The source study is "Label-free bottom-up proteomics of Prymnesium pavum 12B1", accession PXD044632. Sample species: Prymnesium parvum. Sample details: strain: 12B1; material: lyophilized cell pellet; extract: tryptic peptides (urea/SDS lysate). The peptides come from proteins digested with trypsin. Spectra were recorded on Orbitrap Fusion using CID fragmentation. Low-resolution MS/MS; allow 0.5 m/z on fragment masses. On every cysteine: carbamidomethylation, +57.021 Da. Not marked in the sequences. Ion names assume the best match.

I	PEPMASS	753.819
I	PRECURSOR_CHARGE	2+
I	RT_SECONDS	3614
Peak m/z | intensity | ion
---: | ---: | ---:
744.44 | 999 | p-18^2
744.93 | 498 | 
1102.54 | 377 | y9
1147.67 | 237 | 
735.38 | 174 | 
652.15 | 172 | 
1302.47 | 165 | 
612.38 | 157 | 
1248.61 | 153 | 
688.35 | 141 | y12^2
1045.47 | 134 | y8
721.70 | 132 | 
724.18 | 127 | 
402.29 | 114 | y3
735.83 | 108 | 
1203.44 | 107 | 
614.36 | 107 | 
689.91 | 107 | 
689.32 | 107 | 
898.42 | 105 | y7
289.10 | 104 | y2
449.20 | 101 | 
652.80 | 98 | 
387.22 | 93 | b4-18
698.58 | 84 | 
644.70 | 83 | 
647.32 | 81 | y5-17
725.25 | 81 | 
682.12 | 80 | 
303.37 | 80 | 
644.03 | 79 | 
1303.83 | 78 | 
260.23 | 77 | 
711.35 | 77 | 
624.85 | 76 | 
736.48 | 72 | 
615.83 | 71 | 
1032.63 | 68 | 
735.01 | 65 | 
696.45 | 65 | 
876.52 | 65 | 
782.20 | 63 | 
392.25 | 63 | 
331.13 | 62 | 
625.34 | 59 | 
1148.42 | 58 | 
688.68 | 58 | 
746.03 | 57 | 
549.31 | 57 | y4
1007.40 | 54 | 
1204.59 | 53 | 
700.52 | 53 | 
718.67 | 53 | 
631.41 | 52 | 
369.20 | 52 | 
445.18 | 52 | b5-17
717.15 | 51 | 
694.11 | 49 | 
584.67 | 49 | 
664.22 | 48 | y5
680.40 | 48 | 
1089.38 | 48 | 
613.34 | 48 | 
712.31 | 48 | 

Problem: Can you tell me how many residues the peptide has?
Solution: Residues: 13.

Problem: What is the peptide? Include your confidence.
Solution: MSSVGM(+15.99)SM(+15.99)DFINR
Reliability: very high, 99%

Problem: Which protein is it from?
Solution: ABC transporter domain-containing protein (AB1Y20_015741, A0AB34K1U0), residues 172 to 184.